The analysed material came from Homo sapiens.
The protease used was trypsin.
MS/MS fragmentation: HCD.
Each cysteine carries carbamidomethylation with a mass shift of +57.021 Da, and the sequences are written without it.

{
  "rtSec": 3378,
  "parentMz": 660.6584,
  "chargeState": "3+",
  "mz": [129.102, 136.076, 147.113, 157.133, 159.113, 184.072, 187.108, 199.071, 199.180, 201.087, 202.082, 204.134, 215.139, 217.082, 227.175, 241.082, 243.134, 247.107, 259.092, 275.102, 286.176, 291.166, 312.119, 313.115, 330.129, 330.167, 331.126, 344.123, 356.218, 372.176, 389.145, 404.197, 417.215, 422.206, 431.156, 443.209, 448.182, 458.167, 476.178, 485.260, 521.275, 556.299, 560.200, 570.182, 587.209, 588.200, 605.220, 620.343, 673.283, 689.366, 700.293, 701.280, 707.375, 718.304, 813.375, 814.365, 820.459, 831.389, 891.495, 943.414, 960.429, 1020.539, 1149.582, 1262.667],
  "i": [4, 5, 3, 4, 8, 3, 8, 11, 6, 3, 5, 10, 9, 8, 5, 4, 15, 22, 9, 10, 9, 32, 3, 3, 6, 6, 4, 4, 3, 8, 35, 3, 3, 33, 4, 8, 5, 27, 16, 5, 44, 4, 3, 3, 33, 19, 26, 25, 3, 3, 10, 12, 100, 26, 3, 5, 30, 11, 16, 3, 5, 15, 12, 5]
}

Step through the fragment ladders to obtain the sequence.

The neutral mass calculated from the precursor m/z 660.6584 and charge 3+ is 1978.953 Da.

y ladder as read from the C-terminus, with water plus a proton (19.018) as the base:
y1 147.113: +128.095 = K
y2 204.134: +57.021 = G
y3 291.166: +87.032 = S
y4 422.206: +131.040 = M
y5 521.275: +99.069 = V
y6 620.343: +99.068 = V
y7 707.375: +87.032 = S
y8 820.459: +113.084 = L/I
y9 891.495: +71.036 = A
y10 1020.539: +129.044 = E
y11 1149.582: +129.043 = E
y12 1262.667: +113.085 = L/I
Step from the last y ion to MH+: 717.29 = a gap of unknown composition

b ions: N-terminus first, starting mass one proton (1.007):
b 275.102: +274.095 = a gap of unknown composition
b 389.145: +114.043 = N
b 476.178: +87.033 = S
b 605.220: +129.042 = E
b 718.304: +113.084 = L/I
b 831.389: +113.085 = L/I
b 960.429: +129.040 = E

Reading, N- to C-terminus: <274.095>NSELLEEALSVVMSGK (unresolved stretches are given as masses). Any L could be I.

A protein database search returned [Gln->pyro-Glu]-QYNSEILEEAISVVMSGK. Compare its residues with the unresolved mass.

274.095 = [Gln->pyro-Glu]-QY (calculated 274.095)
Peptide mass: 1978.956 Da (calculated).

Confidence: 99%
Ions assigned: 707.375 is y7; 521.275 is y5; 389.145 is b3; 422.206 is y4; 587.209 is b5-H2O; 291.166 is y3; 820.459 is y8; 458.167 is b4-H2O; 718.304 is b6; 605.220 is b5; 620.343 is y6; 247.107 is a2; 476.178 is b4; 891.495 is y9; 1020.539 is y10; 243.134 is EI internal; 701.280 is b6-NH3; 1149.582 is y11; 199.071 is SE-H2O internal; 831.389 is b7; 204.134 is y2; 275.102 is b2; 700.293 is b6-H2O; 215.139 is EI-CO internal; 286.176 is SVV internal; 259.092 is EE internal; 217.082 is SE internal; 372.176 is LEE internal; 187.108 is y2-NH3; 199.180 is IL-CO internal; 330.129 is EEA internal; 330.167 is SEI internal; 448.182 is a4; 814.365 is b7-NH3; 960.429 is b8; 1262.667 is y12; 136.076 is immonium Y; 227.175 is IL internal; 485.260 is EILE internal; 202.082 is NS internal; 241.082 is EE-H2O internal; 129.102 is y1-H2O; 331.126 is NSE internal; 147.113 is y1; 356.218 is EIL internal; 813.375 is b7-H2O; 404.197 is y4-H2O; 312.119 is EEA-H2O internal; 184.072 is NS-H2O internal; 689.366 is y7-H2O; 417.215 is SVVM internal; 201.087 is EA internal; 313.115 is NSE-H2O internal